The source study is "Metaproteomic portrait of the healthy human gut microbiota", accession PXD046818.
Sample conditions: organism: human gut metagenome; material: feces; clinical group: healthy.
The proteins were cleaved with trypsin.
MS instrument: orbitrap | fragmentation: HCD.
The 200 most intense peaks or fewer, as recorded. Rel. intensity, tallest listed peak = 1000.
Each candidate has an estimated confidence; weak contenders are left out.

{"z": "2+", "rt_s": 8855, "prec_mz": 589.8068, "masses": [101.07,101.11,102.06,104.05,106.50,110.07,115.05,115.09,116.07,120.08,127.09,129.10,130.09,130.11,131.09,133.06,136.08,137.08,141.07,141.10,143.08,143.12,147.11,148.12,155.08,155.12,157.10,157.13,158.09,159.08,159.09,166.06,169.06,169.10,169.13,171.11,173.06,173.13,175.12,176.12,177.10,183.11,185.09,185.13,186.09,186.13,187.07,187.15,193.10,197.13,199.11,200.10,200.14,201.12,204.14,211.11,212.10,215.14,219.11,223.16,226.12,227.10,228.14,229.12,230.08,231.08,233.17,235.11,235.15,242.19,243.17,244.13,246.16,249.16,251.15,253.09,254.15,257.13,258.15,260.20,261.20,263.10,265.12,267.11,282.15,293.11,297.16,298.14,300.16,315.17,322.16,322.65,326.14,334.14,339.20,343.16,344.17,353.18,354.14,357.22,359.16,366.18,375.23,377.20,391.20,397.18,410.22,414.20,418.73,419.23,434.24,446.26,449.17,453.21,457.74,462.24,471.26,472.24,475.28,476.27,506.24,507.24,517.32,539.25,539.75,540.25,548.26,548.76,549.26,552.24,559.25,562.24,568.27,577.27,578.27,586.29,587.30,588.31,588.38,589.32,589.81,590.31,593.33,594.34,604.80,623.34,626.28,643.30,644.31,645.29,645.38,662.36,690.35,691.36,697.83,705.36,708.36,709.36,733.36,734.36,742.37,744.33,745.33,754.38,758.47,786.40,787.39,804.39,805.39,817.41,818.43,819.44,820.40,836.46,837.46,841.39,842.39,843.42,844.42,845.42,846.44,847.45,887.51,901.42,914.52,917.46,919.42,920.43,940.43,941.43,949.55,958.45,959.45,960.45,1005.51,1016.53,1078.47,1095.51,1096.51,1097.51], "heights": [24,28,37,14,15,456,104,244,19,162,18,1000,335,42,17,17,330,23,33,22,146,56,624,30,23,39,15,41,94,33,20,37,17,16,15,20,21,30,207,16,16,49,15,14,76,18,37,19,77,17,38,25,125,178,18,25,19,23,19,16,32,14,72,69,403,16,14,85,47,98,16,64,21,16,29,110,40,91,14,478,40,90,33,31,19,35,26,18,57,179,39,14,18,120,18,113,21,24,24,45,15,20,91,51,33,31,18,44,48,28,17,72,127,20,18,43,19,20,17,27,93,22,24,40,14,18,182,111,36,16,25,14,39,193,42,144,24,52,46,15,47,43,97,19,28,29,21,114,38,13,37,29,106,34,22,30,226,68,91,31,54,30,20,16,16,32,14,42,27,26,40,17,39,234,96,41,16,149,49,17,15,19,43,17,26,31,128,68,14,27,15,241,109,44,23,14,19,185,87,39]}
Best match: GGDIKDFADLK
Assignment confidence: 0.99
Modifications: none | Precursor error: +1.0 ppm | Intensity explained: 46% | Observed mass: 1177.599 Da | Order not fixed by the main ion series: none
Assignments:
129.10 → y1-H2O
147.11 → y1
260.20 → y2
230.08 → b3
130.09 → y1-NH3
836.46 → y7
708.36 → y6
315.17 → a4
120.08 → F immonium
586.29 → b6
919.42 → b9
449.17 → int. DFAD
334.14 → int. DFA
343.16 → b4
690.35 → y6-H2O
115.05 → b2
242.19 → y2-H2O
593.33 → y5
837.46 → y7 isotope
375.23 → y3
733.36 → b7
446.26 → y4
709.36 → y6 isotope
920.43 → b9 isotope
300.16 → int. ADL
418.73 → y7++
589.81 → precursor++
357.22 → y3-H2O
462.24 → int. KDFA
590.31 → precursor++ isotope
130.11 → y1-H2O isotope
804.39 → b8
261.20 → y2 isotope
568.27 → b6-H2O
691.36 → y6-H2O isotope
391.20 → int. KDF
734.36 → b7 isotope
148.12 → y1 isotope
705.36 → a7
101.11 → K immonium
419.23 → y7++ isotope
344.17 → b4 isotope
472.24 → int. DIKD
471.26 → b5
410.22 → y7-NH3++
475.28 → y8++
901.42 → b9-H2O
131.09 → y1-NH3 isotope
243.17 → y2-NH3
231.08 → b3 isotope